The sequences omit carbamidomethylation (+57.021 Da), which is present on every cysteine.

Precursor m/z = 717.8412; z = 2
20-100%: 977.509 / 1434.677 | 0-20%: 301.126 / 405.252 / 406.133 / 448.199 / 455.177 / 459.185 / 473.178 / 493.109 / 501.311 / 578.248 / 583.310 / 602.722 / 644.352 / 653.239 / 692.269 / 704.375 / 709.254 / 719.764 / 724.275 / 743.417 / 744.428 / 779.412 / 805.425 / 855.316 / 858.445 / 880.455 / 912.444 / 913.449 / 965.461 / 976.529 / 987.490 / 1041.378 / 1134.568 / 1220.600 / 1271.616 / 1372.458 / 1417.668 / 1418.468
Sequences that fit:
1. YHFEDVGGVQGAR, probability 90%
Cleavages seen: 6 of 12 | Protein: Ran guanine nucleotide release factor (RANGRF, Q9HD47) | Residues: 66-78 | Order not fixed by the main ion series: G7-R13
Fragment assignments: 301.126 -> b2 | 448.199 -> b3 | 644.352 -> y7 | 692.269 -> b5 | 743.417 -> y8 | 858.445 -> y9 | 987.490 -> y10 | 1271.616 -> y12 | 1434.677 -> precursor

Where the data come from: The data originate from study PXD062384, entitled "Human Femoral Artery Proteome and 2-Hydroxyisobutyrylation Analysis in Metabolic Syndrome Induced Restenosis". The origin of the sample is Homo sapiens. The peptides come from proteins digested with trypsin. Analysis was carried out on timsTOF Pro. Processing: isotope clusters collapsed and converted to charge 1; other peaks left as measured.